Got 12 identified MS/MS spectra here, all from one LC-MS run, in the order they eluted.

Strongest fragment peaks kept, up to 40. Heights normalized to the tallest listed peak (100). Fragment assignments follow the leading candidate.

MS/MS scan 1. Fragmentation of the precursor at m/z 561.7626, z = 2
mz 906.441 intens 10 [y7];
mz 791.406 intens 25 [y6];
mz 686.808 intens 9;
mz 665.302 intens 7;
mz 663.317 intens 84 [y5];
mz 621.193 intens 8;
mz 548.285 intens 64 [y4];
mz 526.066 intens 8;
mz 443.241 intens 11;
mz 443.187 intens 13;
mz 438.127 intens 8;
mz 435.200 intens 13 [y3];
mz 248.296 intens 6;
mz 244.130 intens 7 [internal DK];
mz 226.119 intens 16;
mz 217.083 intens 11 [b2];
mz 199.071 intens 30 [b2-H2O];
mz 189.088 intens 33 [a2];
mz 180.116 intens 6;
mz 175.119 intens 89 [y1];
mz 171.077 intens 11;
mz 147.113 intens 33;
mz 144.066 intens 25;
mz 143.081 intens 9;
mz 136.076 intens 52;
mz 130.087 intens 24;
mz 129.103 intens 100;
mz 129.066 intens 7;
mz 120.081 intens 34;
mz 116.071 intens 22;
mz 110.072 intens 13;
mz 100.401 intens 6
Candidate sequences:
* DTDKDIMER, probability 99%
Modified residues: none
Matched intensity: 46%
Backbone bonds with an ion: 6 of 8
Source protein: Isoleucine--tRNA ligase (ileS, A0AA87NP28)

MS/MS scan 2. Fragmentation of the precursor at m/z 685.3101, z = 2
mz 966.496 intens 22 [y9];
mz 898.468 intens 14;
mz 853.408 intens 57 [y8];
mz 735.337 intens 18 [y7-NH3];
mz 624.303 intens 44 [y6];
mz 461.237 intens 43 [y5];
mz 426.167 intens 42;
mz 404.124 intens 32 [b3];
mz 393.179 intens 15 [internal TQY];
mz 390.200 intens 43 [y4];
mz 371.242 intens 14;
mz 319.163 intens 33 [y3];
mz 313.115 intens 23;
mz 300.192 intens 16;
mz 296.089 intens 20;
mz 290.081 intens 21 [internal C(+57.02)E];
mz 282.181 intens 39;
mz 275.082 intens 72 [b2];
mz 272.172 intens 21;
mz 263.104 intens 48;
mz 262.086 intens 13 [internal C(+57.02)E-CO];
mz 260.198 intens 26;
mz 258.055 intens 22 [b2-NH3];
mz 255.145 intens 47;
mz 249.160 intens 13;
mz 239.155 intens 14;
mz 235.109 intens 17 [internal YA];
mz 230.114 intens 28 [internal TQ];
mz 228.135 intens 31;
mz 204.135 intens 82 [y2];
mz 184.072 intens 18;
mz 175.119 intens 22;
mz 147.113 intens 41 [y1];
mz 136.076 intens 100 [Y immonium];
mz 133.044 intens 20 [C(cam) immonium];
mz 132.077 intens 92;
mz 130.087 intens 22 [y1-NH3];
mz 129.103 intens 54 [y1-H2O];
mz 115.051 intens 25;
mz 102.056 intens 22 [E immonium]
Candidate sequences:
* NC(+57.02)ELTQYAADGK, probability 99%
Modified residues: carbamidomethylation on C2
Matched intensity: 61%
Backbone bonds with an ion: 9 of 11
Source protein: Uncharacterized protein (HMPREF9195_00637, A0AA87NS27)

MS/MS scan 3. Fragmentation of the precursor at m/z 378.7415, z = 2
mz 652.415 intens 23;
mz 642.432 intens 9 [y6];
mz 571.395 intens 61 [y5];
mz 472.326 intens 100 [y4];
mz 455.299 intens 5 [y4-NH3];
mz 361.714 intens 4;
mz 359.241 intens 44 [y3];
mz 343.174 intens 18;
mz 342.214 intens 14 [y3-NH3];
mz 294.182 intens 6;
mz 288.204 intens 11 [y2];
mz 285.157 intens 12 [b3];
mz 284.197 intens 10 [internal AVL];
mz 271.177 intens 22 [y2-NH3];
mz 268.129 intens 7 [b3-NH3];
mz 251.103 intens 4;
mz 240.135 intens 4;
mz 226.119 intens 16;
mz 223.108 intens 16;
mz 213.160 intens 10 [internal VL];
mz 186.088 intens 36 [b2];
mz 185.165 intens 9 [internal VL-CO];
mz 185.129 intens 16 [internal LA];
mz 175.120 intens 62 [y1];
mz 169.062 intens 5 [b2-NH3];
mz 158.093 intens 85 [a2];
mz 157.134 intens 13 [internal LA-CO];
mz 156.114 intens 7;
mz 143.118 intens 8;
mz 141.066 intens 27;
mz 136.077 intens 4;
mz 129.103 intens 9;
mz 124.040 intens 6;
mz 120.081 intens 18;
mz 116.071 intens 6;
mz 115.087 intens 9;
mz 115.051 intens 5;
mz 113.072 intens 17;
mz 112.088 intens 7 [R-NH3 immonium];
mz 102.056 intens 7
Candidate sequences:
* NAVLALR, probability 99%
Modified residues: none
Matched intensity: 72%
Backbone bonds with an ion: 6 of 6
Source protein: Formate--tetrahydrofolate ligase (fhs, A0AA87TF99)

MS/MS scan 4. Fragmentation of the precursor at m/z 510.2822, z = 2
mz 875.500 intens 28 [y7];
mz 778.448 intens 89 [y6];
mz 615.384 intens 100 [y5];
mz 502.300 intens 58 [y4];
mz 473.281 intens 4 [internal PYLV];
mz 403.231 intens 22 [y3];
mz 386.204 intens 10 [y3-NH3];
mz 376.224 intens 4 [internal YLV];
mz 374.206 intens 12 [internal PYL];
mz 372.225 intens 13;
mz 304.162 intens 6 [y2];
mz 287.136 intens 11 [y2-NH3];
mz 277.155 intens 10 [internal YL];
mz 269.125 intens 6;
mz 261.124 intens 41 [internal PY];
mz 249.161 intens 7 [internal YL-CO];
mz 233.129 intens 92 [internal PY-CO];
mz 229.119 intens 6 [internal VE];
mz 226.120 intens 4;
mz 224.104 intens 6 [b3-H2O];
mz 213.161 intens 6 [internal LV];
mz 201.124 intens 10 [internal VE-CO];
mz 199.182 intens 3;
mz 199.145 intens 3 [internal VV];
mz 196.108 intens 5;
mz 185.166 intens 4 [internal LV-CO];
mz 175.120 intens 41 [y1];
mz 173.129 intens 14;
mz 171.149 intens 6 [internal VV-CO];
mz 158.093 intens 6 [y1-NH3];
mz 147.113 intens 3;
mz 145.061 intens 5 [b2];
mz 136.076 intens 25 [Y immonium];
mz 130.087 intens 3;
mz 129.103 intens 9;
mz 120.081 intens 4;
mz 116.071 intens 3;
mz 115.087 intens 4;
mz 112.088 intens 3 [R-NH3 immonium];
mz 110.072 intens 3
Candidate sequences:
* GSPYLVVER, probability 99%
Modified residues: none
Matched intensity: 89%
Backbone bonds with an ion: 7 of 8

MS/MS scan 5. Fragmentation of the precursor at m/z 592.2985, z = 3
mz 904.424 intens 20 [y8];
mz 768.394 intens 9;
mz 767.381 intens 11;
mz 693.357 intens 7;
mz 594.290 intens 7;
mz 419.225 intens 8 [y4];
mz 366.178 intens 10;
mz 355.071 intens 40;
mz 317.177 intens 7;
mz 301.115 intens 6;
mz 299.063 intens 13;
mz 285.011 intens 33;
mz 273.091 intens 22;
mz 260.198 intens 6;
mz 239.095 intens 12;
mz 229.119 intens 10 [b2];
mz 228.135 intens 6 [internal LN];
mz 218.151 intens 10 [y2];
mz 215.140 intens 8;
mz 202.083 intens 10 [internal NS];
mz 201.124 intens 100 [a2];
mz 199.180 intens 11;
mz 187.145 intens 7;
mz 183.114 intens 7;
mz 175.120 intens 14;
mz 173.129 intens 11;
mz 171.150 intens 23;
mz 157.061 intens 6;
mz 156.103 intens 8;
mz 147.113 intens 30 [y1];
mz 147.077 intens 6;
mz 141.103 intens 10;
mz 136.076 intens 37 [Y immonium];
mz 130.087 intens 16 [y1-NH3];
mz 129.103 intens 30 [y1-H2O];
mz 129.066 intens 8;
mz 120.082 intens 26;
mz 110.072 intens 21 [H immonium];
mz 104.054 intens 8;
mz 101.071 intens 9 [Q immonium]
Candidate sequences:
* DLNSLQSIHNAYSNAK, probability 90%
Modified residues: none
Matched intensity: 48%
Backbone bonds with an ion: 5 of 15
Source protein: TolC family type I secretion outer membrane protein (HMPREF9195_01092, A0AA87TF24)

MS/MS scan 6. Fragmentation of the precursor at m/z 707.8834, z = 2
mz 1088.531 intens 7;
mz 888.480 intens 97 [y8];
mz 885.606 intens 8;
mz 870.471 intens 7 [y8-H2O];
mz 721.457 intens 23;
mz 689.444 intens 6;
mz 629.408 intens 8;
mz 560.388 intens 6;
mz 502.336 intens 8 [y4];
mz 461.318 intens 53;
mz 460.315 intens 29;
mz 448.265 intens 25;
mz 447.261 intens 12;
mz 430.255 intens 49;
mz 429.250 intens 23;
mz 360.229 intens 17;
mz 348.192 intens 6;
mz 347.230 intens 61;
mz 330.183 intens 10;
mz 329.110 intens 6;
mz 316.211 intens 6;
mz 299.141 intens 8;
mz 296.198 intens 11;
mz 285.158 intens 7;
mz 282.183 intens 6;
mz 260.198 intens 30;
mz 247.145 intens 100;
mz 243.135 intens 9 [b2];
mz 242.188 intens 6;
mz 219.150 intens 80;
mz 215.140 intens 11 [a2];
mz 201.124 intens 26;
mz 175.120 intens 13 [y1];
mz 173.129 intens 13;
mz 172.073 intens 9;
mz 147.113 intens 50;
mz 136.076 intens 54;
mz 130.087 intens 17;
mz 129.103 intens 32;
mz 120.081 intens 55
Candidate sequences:
* LENGIPSSDTILR, probability 90%
Modified residues: none
Matched intensity: 14%
Backbone bonds with an ion: 4 of 12

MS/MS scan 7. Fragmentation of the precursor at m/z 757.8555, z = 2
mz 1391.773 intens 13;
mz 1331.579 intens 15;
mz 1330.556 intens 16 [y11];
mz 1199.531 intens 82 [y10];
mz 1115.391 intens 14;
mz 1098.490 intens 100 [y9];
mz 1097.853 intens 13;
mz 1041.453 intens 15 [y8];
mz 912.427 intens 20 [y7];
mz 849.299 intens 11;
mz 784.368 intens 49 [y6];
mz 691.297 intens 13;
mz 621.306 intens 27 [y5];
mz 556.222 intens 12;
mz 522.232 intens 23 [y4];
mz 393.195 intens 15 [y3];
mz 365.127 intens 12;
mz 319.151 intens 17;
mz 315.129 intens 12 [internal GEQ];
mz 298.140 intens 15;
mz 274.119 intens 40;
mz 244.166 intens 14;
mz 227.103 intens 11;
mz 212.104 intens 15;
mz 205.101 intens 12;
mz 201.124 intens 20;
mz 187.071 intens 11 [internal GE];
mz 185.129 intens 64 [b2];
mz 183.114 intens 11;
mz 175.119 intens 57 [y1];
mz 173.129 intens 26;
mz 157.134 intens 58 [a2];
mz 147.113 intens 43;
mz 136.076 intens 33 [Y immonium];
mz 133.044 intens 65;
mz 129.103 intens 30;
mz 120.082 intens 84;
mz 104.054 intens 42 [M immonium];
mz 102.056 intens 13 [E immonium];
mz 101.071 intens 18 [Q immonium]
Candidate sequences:
* ALMTGEQYVESMR, probability 99%
Modified residues: none
Matched intensity: 56%
Backbone bonds with an ion: 10 of 12
Source protein: 4-hydroxybutyryl-CoA dehydratase/vinylacetyl-CoA-Delta-isomerase (HMPREF9195_01869, A0AA87NQI7)

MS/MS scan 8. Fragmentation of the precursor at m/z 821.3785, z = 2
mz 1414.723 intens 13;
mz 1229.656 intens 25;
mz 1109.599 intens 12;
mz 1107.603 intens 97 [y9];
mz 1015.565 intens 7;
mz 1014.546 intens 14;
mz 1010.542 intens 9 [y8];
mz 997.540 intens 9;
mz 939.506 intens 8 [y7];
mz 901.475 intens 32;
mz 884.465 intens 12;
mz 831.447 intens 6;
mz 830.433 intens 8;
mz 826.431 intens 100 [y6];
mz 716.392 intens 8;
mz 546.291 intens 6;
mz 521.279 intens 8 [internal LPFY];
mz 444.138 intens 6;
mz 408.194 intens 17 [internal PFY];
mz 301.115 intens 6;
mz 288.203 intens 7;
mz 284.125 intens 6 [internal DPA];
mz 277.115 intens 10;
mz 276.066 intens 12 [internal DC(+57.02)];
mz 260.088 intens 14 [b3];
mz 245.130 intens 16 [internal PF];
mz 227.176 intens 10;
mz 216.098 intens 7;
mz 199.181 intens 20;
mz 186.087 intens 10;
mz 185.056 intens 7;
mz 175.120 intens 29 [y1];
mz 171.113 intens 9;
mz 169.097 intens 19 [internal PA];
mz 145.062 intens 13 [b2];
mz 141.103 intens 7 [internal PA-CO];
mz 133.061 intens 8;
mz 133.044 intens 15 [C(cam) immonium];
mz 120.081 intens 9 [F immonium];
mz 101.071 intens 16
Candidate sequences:
* SGDC(+57.02)DPALPFYIMR, probability 99%
Modified residues: carbamidomethylation on C4
Matched intensity: 58%
Backbone bonds with an ion: 7 of 13
Source protein: Acetate kinase (ackA, A0AA87TG05)
Likely also present: ILGQSQLANGIEEIR (2+, m/z 820.96): b2 227.176, y2 288.203, y4 546.291, y6 716.392, y7 830.433, y8 901.475, y11 1229.656, y13 1414.723

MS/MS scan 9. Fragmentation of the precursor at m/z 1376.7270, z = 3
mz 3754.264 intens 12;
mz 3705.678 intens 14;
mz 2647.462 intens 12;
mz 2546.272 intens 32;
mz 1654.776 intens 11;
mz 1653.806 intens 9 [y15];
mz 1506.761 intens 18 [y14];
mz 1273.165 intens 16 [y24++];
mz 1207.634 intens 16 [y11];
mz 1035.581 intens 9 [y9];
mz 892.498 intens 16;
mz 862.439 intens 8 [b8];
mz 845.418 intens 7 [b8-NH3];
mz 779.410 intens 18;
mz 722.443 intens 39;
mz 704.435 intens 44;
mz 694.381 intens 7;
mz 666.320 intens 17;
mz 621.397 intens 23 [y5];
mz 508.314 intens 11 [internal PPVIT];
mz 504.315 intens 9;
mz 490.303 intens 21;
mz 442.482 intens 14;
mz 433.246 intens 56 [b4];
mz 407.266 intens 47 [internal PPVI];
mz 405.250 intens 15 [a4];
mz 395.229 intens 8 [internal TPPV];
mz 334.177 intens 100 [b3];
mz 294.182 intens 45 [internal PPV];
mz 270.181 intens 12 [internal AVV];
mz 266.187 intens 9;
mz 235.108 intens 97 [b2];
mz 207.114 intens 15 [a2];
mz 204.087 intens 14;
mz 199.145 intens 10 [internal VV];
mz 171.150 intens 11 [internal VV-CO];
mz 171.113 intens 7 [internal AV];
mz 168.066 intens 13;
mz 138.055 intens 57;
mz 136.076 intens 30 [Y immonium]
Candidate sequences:
* YAVVVDNTPPVITLTPPTGQNALIFSPDGDGNKDTFLIK, probability 90%
Modified residues: none
Matched intensity: 61%
Backbone bonds with an ion: 10 of 38
Source protein: OmpA-like domain-containing protein (HMPREF9195_00885, A0AA87NSX2)

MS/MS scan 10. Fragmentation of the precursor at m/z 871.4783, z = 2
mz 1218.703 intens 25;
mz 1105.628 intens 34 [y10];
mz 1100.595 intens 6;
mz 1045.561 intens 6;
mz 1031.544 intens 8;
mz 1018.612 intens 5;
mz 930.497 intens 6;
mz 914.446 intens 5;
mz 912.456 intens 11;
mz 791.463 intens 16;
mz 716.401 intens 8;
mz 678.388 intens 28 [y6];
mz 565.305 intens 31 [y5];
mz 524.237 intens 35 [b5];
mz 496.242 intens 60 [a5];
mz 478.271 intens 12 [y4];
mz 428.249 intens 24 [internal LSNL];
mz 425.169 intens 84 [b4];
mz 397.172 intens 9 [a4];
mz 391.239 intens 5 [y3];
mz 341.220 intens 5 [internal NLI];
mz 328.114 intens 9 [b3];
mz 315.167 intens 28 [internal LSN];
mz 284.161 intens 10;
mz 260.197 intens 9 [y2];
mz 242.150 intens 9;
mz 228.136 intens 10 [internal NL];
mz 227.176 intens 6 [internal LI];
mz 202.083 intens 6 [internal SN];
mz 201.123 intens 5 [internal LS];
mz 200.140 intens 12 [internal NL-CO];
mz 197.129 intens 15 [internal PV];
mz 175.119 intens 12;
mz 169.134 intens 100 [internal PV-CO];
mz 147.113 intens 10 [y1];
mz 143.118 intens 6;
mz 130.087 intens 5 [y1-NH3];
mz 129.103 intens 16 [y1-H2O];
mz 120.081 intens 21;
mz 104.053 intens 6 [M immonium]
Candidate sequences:
* (-17.03)-QTDPVLSNLIISSMLK, probability 99%
Modified residues: cyclisation to pyroglutamate on the N-terminus
Matched intensity: 78%
Backbone bonds with an ion: 10 of 15
Source protein: ABC transporter substrate-binding protein PnrA-like domain-containing protein (HMPREF9195_01189, A0AA87NRV4)

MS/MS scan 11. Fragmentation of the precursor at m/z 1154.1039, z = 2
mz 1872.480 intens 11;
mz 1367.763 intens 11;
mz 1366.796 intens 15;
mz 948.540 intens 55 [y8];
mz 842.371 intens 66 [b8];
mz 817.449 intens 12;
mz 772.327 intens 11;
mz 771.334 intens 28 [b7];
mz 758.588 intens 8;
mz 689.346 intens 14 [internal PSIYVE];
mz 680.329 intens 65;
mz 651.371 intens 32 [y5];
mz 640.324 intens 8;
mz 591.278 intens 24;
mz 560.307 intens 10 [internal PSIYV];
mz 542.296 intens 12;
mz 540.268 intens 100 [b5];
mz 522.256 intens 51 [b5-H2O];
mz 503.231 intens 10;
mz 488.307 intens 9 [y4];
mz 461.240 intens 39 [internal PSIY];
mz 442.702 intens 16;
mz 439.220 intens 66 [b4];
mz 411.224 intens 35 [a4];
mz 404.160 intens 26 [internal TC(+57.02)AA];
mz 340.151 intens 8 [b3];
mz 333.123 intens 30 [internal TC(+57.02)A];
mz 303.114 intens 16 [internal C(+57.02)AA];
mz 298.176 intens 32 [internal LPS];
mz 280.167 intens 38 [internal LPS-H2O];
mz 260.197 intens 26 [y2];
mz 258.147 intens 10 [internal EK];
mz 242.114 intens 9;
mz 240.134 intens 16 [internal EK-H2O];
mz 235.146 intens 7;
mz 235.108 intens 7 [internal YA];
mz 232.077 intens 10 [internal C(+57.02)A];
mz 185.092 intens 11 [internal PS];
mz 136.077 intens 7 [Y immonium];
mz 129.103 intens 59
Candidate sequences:
* (-17.03)-QDLVTC(+57.02)AAVYAALPSIYVEKL, probability 90%
Modified residues: cyclisation to pyroglutamate on the N-terminus and carbamidomethylation on C6
Matched intensity: 73%
Backbone bonds with an ion: 9 of 20
Source protein: Peptidase M20 dimerisation domain-containing protein (HMPREF9195_00458, A0AA87TFN8)

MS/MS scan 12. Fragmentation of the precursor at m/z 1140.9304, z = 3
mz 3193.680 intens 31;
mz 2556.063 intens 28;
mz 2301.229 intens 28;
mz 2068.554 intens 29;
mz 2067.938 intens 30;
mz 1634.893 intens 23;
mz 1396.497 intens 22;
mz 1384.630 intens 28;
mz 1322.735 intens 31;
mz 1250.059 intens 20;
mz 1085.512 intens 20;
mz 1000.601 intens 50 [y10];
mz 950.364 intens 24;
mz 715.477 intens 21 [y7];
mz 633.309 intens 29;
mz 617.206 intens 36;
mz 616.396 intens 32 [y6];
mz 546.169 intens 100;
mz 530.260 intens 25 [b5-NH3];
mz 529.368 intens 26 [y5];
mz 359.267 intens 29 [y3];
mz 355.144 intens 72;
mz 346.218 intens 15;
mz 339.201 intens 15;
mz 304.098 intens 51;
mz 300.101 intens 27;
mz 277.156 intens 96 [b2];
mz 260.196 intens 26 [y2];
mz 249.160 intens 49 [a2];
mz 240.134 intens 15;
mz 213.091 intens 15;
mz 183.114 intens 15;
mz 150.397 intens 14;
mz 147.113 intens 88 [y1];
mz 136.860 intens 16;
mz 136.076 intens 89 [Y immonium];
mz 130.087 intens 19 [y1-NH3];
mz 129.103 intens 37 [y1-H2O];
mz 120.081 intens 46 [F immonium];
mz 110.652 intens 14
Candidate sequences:
* IYVGNLNYATTEEGLSNLFGTYGEVVSAVVIK, probability 90%
Modified residues: none
Matched intensity: 46%
Backbone bonds with an ion: 8 of 31
Source protein: RRM domain-containing protein (HMPREF9195_00380, A0AA87TFL9)

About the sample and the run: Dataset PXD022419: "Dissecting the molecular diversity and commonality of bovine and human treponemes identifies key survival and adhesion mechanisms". The sample: organism: Treponema sp. T19; material: cell pellet. The digesting enzyme was trypsin. Instrument used: Q Exactive.